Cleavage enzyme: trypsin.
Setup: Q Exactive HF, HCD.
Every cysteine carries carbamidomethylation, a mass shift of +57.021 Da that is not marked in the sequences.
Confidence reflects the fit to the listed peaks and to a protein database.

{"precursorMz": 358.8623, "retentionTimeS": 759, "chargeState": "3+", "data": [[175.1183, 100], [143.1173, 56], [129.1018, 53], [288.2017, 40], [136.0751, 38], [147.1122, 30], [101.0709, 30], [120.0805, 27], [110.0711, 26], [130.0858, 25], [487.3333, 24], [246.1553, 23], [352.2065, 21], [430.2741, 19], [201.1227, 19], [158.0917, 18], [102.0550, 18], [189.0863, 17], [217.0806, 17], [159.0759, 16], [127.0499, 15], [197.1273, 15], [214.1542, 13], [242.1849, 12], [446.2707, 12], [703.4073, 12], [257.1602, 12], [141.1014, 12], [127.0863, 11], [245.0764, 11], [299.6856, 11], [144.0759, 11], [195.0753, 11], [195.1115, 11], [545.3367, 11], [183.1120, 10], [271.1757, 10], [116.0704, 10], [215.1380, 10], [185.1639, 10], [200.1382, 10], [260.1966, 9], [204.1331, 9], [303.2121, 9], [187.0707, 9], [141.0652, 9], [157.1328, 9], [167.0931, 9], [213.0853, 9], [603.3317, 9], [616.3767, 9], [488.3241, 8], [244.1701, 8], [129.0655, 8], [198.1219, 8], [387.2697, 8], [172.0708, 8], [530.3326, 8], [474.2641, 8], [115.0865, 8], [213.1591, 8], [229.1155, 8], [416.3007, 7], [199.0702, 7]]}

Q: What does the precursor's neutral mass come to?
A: A neutral mass of 1073.565 Da follows from (m/z − 1.00728) × 3.

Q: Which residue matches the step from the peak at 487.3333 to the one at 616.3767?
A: The residue matching the gap of 129.0434 is glutamate (E), residue mass 129.0426.

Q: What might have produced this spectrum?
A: EELSEALKR, almost certain

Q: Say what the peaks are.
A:
102.0550 a1
158.0917 y1-NH3
175.1183 y1
200.1382 y3-NH3²⁺
244.1701 y4²⁺
299.6856 y5-H2O²⁺
303.2121 y2
352.2065 y6²⁺
416.3007 y3
487.3333 y4
616.3767 y5
703.4073 y6

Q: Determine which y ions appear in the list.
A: y1, y2, y3, y4, y5 and y6.

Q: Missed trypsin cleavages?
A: Yes, 1: after K8.

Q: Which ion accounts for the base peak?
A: Identity of m/z 175.1183: y1 - the last residue (R), charge 1+.

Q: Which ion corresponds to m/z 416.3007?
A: The m/z 416.3007 peak is y3, meaning the last 3 residues (LKR), charge 1+.